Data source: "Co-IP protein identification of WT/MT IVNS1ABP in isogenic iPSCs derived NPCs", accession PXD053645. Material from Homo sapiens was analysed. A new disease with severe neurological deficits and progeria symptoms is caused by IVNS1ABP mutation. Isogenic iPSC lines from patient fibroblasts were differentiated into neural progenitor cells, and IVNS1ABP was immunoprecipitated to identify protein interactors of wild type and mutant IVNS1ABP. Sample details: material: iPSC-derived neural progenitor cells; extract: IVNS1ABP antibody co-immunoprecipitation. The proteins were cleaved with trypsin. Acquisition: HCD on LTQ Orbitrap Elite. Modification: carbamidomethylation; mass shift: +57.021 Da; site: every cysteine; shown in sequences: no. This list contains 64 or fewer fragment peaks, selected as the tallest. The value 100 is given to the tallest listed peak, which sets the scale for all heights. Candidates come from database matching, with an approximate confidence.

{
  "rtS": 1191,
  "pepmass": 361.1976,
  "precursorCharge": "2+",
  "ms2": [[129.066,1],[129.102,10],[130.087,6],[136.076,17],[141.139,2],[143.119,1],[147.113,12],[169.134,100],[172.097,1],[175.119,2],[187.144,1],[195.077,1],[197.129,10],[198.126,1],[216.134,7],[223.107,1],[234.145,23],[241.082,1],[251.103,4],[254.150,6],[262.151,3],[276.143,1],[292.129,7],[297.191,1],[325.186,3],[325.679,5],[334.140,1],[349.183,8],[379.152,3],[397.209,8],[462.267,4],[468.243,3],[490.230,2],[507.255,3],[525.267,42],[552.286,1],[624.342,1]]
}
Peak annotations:
147.113: y1
234.145: y2
397.209: y3
468.243: y4
525.267: y5
197.129: b2
254.150: b3
325.186: b4
129.102: y1-H2O
130.087: y1-NH3
216.134: y2-H2O
507.255: y5-H2O
169.134: a2
297.191: a4
129.066: int(GA)
223.107: int(YS-CO)
251.103: int(YS)
292.129: int(GAY)
136.076: immonium Y
Call: [+26.0157]-AVGAYSK
ID confidence: fairly confident
Lower-ranked matches: none in contention
Modifications: an acetaldehyde adduct on the N-terminus; Mass error: +0.0 ppm; Share of listed intensity explained: 87%; Bond coverage: 5 of 6; Source protein: Protease 1 (P15636); Species: Achromobacter lyticus; Order not fixed by the main ion series: A1-V2